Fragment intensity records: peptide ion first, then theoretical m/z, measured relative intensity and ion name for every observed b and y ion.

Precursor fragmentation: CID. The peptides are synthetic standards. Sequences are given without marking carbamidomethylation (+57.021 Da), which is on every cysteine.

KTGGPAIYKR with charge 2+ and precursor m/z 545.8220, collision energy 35
175.119	25	y1
230.150	4	b2
287.171	1	b3
303.214	8	y2
313.187	3	b7²⁺
325.703	6	y5²⁺
344.193	7	b4
374.229	12	y6²⁺
394.719	5	b8²⁺
431.251	89	y8²⁺
441.246	11	b5
458.766	9	b9²⁺
466.277	17	y3
481.775	100	y9²⁺
512.283	14	b6
579.361	8	y4
625.367	12	b7
650.398	6	y5
747.451	16	y6
788.430	7	b8
804.473	9	y7
861.494	46	y8
916.525	23	b9
962.542	35	y9

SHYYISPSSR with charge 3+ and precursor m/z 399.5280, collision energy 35
175.095	1	y3²⁺
175.119	1	y1
223.622	62	y4²⁺
225.098	2	b2
262.151	2	y2
267.138	37	y5²⁺
276.116	1	b4²⁺
323.680	1	y6²⁺
332.658	10	b5²⁺
349.183	10	y3
376.174	100	b6²⁺
388.162	9	b3
405.211	1	y7²⁺
424.701	1	b7²⁺
446.236	87	y4
468.217	1	b8²⁺
486.743	1	y8²⁺
511.733	3	b9²⁺
533.268	20	y5
551.225	10	b4
555.272	1	y9²⁺
646.352	1	y6
664.309	21	b5
751.341	19	b6
935.426	1	b8

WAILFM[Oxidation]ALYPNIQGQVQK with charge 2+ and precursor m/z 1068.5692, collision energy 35
371.208	2	b3
374.240	1	y3
484.292	1	b4
502.298	1	y4
506.283	1	y9²⁺
559.320	4	y5
587.814	1	y10²⁺
631.360	2	b5
644.356	1	y11²⁺
687.378	4	y6
753.393	1	y13²⁺
778.396	4	b6
800.462	1	y7
826.927	4	y14²⁺
849.433	9	b7
883.469	3	y15²⁺
914.505	3	y8
962.517	18	b8
975.529	1	y17²⁺
1011.558	100	y9
1125.580	40	b9
1174.621	41	y10
1222.633	1	b10
1287.706	10	y11
1336.676	1	b11
1358.743	11	y12
1449.760	4	b12
1505.778	7	y13
1577.818	3	b13
1634.840	1	b14
1652.846	5	y14
1762.899	2	b15
1765.931	1	y15
1861.967	3	b16
1879.015	1	y16
1990.026	1	b17

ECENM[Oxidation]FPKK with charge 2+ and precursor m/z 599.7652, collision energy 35
260.168	1	y4²⁺
275.208	12	y2
290.081	13	b2
333.686	1	y5²⁺
372.261	100	y3
390.707	11	y6²⁺
419.123	5	b3
455.229	9	y7²⁺
519.329	56	y4
526.712	10	b8²⁺
533.166	3	b4
535.244	93	y8²⁺
666.364	25	y5
680.201	9	b5
780.407	69	y6
827.270	25	b6
909.450	67	y7
924.323	2	b7
1052.418	27	b8
1069.480	1	y8

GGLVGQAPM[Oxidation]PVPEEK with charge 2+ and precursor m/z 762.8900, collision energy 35
228.134	2	b3
276.155	5	y2
327.203	6	b4
384.224	2	b5
405.198	1	y3
423.207	1	y7²⁺
471.734	3	y8²⁺
502.251	100	y4
507.252	1	y9²⁺
512.283	5	b6
571.282	1	y10²⁺
583.320	24	b7
599.792	6	y11²⁺
601.319	1	y5
649.326	14	y12²⁺
680.373	2	b8
698.372	26	y6
705.869	4	y13²⁺
734.379	2	y14²⁺
827.408	16	b9
845.407	2	y7
924.461	2	b10
942.460	81	y8
1013.497	28	y9
1023.529	94	b11
1120.582	1	b12
1141.556	5	y10
1198.577	26	y11
1249.625	4	b13
1297.646	1	y12
1378.667	5	b14

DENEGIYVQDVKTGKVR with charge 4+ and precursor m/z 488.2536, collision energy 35
153.773	1	y4³⁺
175.119	1	y1
187.455	1	y5³⁺
230.154	1	y6³⁺
230.156	1	y4²⁺
245.077	12	b2
263.176	1	y7³⁺
274.187	1	y2
280.679	1	y5²⁺
301.519	2	y8³⁺
344.205	2	y9³⁺
344.727	2	y6²⁺
359.120	1	b3
377.228	7	y10³⁺
394.261	4	y7²⁺
402.282	1	y3
431.582	33	y11³⁺
451.775	8	y8²⁺
459.304	4	y4
469.277	6	y12³⁺
515.804	20	y9²⁺
531.298	9	y14³⁺
545.184	3	b5
560.352	1	y5
565.338	17	y10²⁺
569.313	100	y15³⁺
592.632	1	b16³⁺
612.327	12	y16³⁺
646.870	28	y11²⁺
658.268	3	b6
688.446	1	y6
703.412	3	y12²⁺
731.922	21	y13²⁺
746.352	1	b13²⁺
787.515	1	y7
821.331	2	b7
853.465	1	y15²⁺
902.542	1	y8
920.400	1	b8

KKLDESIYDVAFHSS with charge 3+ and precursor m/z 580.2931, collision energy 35
185.644	1	b3²⁺
193.082	4	y2
239.108	1	y4²⁺
243.158	1	b4²⁺
257.197	2	b2
274.627	1	y5²⁺
324.161	4	y6²⁺
330.141	9	y3
351.195	2	b6²⁺
370.281	2	b3
381.674	4	y7²⁺
407.737	37	b7²⁺
463.206	38	y8²⁺
477.209	48	y4
485.308	11	b4
489.269	34	b8²⁺
519.748	6	y9²⁺
546.782	93	b9²⁺
548.246	100	y5
563.264	6	y10²⁺
596.316	61	b10²⁺
614.351	13	b5
627.786	3	y11²⁺
631.835	44	b11²⁺
647.315	48	y6
685.299	2	y12²⁺
701.383	13	b6
705.369	20	b12²⁺
741.841	1	y13²⁺
762.342	71	y7
773.899	52	b13²⁺
805.888	7	y14²⁺
814.467	44	b7
817.415	6	b14²⁺
925.405	47	y8
977.530	7	b8
1038.489	1	y9
1092.557	5	b9
1125.521	1	y10
1191.626	1	b10
1409.731	1	b12

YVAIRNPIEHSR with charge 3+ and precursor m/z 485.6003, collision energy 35
175.119	1	y1
200.109	1	y3²⁺
262.151	1	y2
263.139	16	b2
264.630	1	y4²⁺
302.184	1	b5²⁺
334.176	2	b3
369.698	2	y6²⁺
399.210	6	y3
407.732	3	b7²⁺
426.720	1	y7²⁺
447.260	1	b4
464.274	4	b8²⁺
504.770	5	y8²⁺
528.253	18	y4
561.312	11	y9²⁺
596.831	100	y10²⁺
597.325	78	b10²⁺
603.361	1	b5
641.337	2	y5
646.365	10	y11²⁺
717.404	3	b6
738.389	1	y6
814.457	1	b7
852.432	1	y7
927.541	1	b8
1056.584	1	b9

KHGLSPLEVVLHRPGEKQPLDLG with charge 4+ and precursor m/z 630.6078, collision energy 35
189.123	1	y2
207.455	1	b6³⁺
245.150	1	b7³⁺
262.153	1	b5²⁺
266.161	3	b2
288.164	1	b8³⁺
304.150	2	y3
310.679	2	b6²⁺
321.187	1	b9³⁺
323.183	1	b3
354.210	2	b10³⁺
367.221	6	b7²⁺
391.905	1	b11³⁺
403.891	2	y11³⁺
417.234	7	y4
431.743	17	b8²⁺
436.267	6	b4
449.577	3	y12³⁺
450.245	4	y8²⁺
478.756	2	y9²⁺
481.277	32	b9²⁺
487.272	11	y13³⁺
489.625	3	b13³⁺
514.287	10	y5
520.295	16	y14³⁺
521.975	16	b14³⁺
523.299	13	b5
527.282	17	y10²⁺
530.811	39	b10²⁺
553.318	37	y15³⁺
583.997	24	b16³⁺
587.353	27	b11²⁺
596.332	16	y16³⁺
605.333	40	y11²⁺
620.352	3	b6
642.346	3	y6
655.883	3	b12²⁺
666.377	10	y18³⁺
673.862	98	y12²⁺
695.388	11	y19³⁺
701.732	2	b19³⁺
730.404	100	y13²⁺
733.083	12	y20³⁺
733.436	12	b7
739.427	17	b20³⁺
752.090	68	y21³⁺
770.441	3	y7
777.769	18	b21³⁺
779.939	83	y14²⁺
782.460	8	b14²⁺
815.464	7	b22³⁺
829.473	41	y15²⁺
862.478	19	b8
875.492	1	b16²⁺
893.994	30	y16²⁺
899.483	2	y8
939.539	2	b17²⁺
950.536	3	y17²⁺
956.505	1	y9
961.547	13	b9
999.063	2	y18²⁺
1003.568	2	b18²⁺
1042.579	5	y19²⁺
1053.557	6	y10
1060.615	3	b10
1099.121	3	y20²⁺
1108.637	1	b20²⁺
1127.631	3	y21²⁺
1166.150	1	b21²⁺
1173.699	1	b11
1209.659	1	y11
1346.718	1	y12

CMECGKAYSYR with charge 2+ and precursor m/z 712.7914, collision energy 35
292.078	13	b2
330.161	1	y5²⁺
338.182	7	y2
383.638	1	b6²⁺
394.208	1	y6²⁺
419.156	1	b7²⁺
421.121	31	b3
425.214	28	y3
500.688	1	b8²⁺
502.735	23	y8²⁺
544.204	1	b9²⁺
567.256	22	y9²⁺
581.152	10	b4
588.278	47	y4
625.736	2	b10²⁺
632.776	19	y10²⁺
638.173	8	b5
659.315	100	y5
766.268	11	b6
787.410	15	y6
837.305	11	b7
844.431	56	y7
1000.369	17	b8
1004.462	67	y8
1087.401	5	b9
1133.504	50	y9
1250.464	7	b10
1264.545	2	y10

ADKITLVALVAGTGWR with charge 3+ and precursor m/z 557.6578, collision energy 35
158.087	1	b3²⁺
175.119	5	y1
181.103	1	y2²⁺
187.071	3	b2
260.137	3	y4²⁺
315.166	7	b3
324.167	3	y6²⁺
361.198	11	y2
371.229	4	b7²⁺
406.747	7	b8²⁺
418.220	21	y3
428.250	7	b4
430.243	11	y8²⁺
463.289	27	b9²⁺
512.824	56	b10²⁺
515.296	9	y10²⁺
519.267	19	y4
529.298	54	b5
548.342	100	b11²⁺
571.838	2	y11²⁺
576.289	45	y5
622.362	1	y12²⁺
627.377	25	b13²⁺
642.382	5	b6
647.326	25	y6
655.888	11	b14²⁺
741.451	7	b7
742.951	4	y14²⁺
746.394	8	y7
748.927	6	b15²⁺
800.464	1	y15²⁺
812.488	7	b8
859.478	2	y8
925.572	14	b9
930.516	3	y9
1024.640	2	b10
1029.584	1	y10
1095.677	1	b11
1142.668	1	y11
1253.746	1	b13
1310.768	1	b14